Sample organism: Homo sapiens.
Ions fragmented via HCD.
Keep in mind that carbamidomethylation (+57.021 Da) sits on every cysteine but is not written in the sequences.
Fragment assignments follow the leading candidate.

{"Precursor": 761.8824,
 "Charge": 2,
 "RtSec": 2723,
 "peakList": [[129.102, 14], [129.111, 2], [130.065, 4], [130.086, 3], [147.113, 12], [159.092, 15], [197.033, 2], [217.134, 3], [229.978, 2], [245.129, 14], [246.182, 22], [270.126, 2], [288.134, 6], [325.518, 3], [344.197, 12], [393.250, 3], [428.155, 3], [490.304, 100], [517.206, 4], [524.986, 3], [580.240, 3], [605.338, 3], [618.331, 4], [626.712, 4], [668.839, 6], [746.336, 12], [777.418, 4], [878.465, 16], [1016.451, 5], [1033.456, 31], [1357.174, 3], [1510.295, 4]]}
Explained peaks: 129.102 [y1-H2O+], 130.086 [y1-NH3+], 147.113 [y1+], 159.092 [immonium W], 217.134 [internal-PF-CO], 245.129 [internal-PF], 246.182 [y2+], 270.126 [b2-H2O+], 288.134 [b2+], 344.197 [internal-PFV], 393.250 [y3+], 490.304 [y4+], 517.206 [b4+], 605.338 [y5+], 668.839 [y12++], 777.418 [y7+], 878.465 [y8+], 1033.456 [b9+]
Ranked matches:
  WTNDKTTADPFVK (0.99)
Molecular formula: C69H103N17O22
Calculated monoisotopic mass: 1521.7464 Da
Precursor error: +2.6 ppm
Intensity explained: 84%
Backbone bonds with an ion: 10 of 12